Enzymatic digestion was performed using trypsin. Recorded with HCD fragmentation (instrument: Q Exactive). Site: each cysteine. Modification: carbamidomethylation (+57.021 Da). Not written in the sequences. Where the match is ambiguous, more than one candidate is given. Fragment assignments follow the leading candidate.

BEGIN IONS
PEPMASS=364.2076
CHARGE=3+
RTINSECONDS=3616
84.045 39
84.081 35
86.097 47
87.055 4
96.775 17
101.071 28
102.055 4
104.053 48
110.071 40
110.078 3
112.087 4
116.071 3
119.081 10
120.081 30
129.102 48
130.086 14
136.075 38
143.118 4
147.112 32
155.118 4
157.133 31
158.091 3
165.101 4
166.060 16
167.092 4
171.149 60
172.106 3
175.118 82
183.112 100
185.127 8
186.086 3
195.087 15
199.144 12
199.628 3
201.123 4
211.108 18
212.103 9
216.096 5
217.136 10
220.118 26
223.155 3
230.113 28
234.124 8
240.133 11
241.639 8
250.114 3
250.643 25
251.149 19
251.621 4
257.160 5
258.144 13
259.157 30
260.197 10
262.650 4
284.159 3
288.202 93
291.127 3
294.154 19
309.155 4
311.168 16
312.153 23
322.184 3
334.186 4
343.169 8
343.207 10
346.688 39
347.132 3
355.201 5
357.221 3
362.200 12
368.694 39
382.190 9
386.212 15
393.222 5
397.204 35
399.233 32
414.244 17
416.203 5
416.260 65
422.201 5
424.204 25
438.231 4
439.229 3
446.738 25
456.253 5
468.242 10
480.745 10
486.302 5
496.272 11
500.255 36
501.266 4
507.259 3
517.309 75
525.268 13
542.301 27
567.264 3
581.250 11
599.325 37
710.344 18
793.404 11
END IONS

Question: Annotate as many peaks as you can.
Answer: {"175.118": "y1", "171.149": "a2", "110.071": "Imm-H", "368.694": "y6 2+", "599.325": "y5", "500.255": "y4", "397.204": "y7 2+", "446.738": "y8 2+", "294.154": "int. VGH", "311.168": "int. VNP", "386.212": "y3", "199.144": "b2", "793.404": "y7", "496.272": "y9 2+", "393.222": "int. VVGH", "112.087": "Imm-R-NH3", "87.055": "Imm-N", "158.091": "y1-NH3"}

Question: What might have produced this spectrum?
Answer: VVVGHVNPNR
Certainty: 99%
Competing matches: none close

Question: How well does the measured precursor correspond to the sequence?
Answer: The calculated m/z comes out at 364.2087, for an error of -3.1 ppm.